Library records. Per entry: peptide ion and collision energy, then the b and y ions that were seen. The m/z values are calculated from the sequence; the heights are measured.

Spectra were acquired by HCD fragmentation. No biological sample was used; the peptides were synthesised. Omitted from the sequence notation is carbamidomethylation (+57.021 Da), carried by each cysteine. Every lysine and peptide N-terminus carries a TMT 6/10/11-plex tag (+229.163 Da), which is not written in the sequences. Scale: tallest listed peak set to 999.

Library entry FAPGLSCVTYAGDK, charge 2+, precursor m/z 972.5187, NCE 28
(376.276, 639) "y1"
(377.239, 330) "b1"
(448.276, 999) "b2"
(491.303, 80) "y2"
(548.324, 220) "y3"
(619.361, 130) "y4"
(715.434, 140) "b5"
(748.884, 380) "y12++"
(782.425, 110) "y5"
(784.403, 120) "y13++"
(883.472, 100) "y6"
(1496.762, 589) "y12"
(1567.799, 110) "y13"
(1568.762, 210) "b13"

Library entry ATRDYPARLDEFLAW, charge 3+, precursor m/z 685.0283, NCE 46
(205.097, 999) "y1"
(276.134, 255) "y2"
(279.682, 153) "b3++"
(301.207, 591) "b1"
(337.195, 673) "b4++"
(402.255, 133) "b2"
(418.727, 153) "b5++"
(467.253, 61) "b6++"
(502.772, 122) "b7++"
(536.287, 122) "y4"
(580.822, 122) "b8++"
(637.364, 92) "b9++"
(673.383, 316) "b4"
(694.878, 469) "b10++"
(759.399, 133) "b11++"
(832.933, 41) "b12++"
(836.446, 20) "b5"
(889.475, 20) "b13++"
(1004.536, 41) "b7"
(1217.631, 31) "y10"

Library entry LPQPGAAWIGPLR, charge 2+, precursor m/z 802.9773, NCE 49
(175.119, 639) "y1"
(288.203, 40) "y2"
(343.254, 999) "b1"
(385.256, 160) "y3"
(440.307, 100) "b2"
(442.277, 360) "y4"
(555.361, 160) "y5"
(568.366, 280) "b3"
(722.440, 50) "b5"
(741.441, 130) "y6"
(793.477, 130) "b6"
(812.478, 80) "y7"
(864.514, 90) "b7"
(883.515, 30) "y8"
(940.536, 110) "y9"
(1037.589, 350) "y10"
(1262.700, 240) "y12"

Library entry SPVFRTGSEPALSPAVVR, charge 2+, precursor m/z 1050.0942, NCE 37
(175.119, 999) "y1"
(274.187, 150) "y2"
(317.202, 559) "b1"
(373.256, 70) "y3"
(444.293, 30) "y4"
(513.323, 240) "b3"
(541.346, 260) "y5"
(595.822, 160) "b9++"
(628.378, 100) "y6"
(644.348, 30) "b10++"
(660.392, 140) "b4"
(679.867, 240) "b11++"
(736.409, 230) "b12++"
(741.462, 60) "y7"
(779.925, 340) "b13++"
(816.493, 130) "b5"
(828.451, 100) "b14++"
(863.970, 519) "b15++"
(891.997, 230) "y17++"
(909.552, 859) "y9"
(913.504, 250) "b16++"
(963.038, 140) "b17++"
(1038.594, 50) "y10"
(1182.648, 130) "y12"
(1190.637, 210) "b9"
(1283.695, 150) "y13"

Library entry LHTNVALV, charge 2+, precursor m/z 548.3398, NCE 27
(231.170, 60) "y2"
(348.206, 130) "b4++"
(397.740, 410) "b5++"
(433.258, 999) "b6++"
(480.313, 10) "b2"
(489.800, 240) "b7++"
(695.404, 20) "b4"
(794.472, 30) "b5"
(865.509, 80) "b6"

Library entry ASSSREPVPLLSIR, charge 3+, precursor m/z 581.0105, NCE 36
(175.119, 615) "y1"
(349.732, 154) "y6++"
(359.706, 538) "b5++"
(424.227, 461) "b6++"
(472.754, 77) "b7++"
(475.271, 77) "b3"
(488.319, 154) "y4"
(522.288, 461) "b8++"
(562.303, 154) "b4"
(570.814, 77) "b9++"
(601.403, 77) "y5"
(627.356, 538) "b10++"
(683.898, 384) "b11++"
(698.456, 999) "y6"
(718.405, 307) "b5"
(720.912, 154) "y13++"
(727.414, 538) "b12++"
(783.956, 154) "b13++"
(894.577, 768) "y8"
(1023.620, 230) "y9"

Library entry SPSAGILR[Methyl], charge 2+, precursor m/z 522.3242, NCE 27
(189.135, 899) "y1"
(302.219, 40) "y2"
(317.202, 999) "b1"
(364.227, 40) "y7++"
(472.324, 40) "y4"
(501.287, 60) "b3"
(543.361, 30) "y5"
(572.324, 40) "b4"
(629.346, 160) "b5"
(727.446, 649) "y7"
(742.430, 410) "b6"
(855.514, 519) "b7"

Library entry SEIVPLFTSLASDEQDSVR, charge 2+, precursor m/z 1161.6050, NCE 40
(175.119, 160) "y1"
(274.187, 30) "y2"
(317.202, 120) "b1"
(361.219, 340) "y3"
(446.245, 999) "b2"
(476.246, 30) "y4"
(559.329, 719) "b3"
(604.305, 80) "y5"
(658.397, 380) "b4"
(733.348, 280) "y6"
(755.450, 30) "b5"
(848.374, 20) "y7"
(868.534, 70) "b6"
(935.406, 40) "y8"
(1006.444, 50) "y9"
(1015.603, 20) "b7"
(1116.650, 20) "b8"
(1119.528, 30) "y10"
(1203.682, 10) "b9"
(1206.560, 50) "y11"
(1307.607, 60) "y12"
(1454.676, 50) "y13"
(1567.760, 30) "y14"
(1664.813, 260) "y15"
(1763.881, 40) "y16"